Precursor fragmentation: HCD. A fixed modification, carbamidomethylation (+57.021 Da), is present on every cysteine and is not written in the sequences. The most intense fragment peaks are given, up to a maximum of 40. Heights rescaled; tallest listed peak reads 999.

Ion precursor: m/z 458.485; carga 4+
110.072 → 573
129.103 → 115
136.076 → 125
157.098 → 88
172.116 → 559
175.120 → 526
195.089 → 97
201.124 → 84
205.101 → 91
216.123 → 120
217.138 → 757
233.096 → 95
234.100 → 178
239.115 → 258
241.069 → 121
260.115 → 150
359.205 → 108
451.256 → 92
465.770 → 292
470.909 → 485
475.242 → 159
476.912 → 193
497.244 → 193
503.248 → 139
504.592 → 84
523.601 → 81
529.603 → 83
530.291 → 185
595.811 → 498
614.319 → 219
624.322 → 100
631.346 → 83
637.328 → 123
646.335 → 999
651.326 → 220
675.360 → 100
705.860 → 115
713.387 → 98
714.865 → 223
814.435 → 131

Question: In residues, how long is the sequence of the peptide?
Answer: 15 residues.

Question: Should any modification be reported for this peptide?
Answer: None.

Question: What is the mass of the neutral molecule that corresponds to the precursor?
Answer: Mass (neutral) 1829.911 Da, computed as (m/z − 1.00728) × 4.

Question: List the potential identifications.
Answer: MLGTHTMEVTVYHRR
Reliability: high

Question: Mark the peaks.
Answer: 175.120 -> y1; 631.346 -> y4; 465.770 -> y7(2+); 530.291 -> y8(2+); 595.811 -> y9(2+); 646.335 -> y10(2+); 714.865 -> y11(2+); 476.912 -> y11(3+); 529.603 -> y13(3+); 451.256 -> y3-NH3; 614.319 -> y4-NH3; 713.387 -> y5-NH3; 814.435 -> y6-NH3; 637.328 -> y10-H2O(2+); 705.860 -> y11-H2O(2+); 217.138 -> a2; 201.124 -> int. VT; 205.101 -> int. TM-CO; 233.096 -> int. TM; 239.115 -> int. TH; 110.072 -> imm(H); 136.076 -> imm(Y)

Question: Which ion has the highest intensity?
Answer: The ion y10(2+) accounts for m/z 646.335: the last 10 residues (TMEVTVYHRR), charge 2+.

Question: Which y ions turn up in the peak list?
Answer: y1, y4, y7, y8, y9, y10, y11 and y13.

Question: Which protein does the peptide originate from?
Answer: Melanocyte protein PMEL (PMEL, P40967), residues 178 to 192.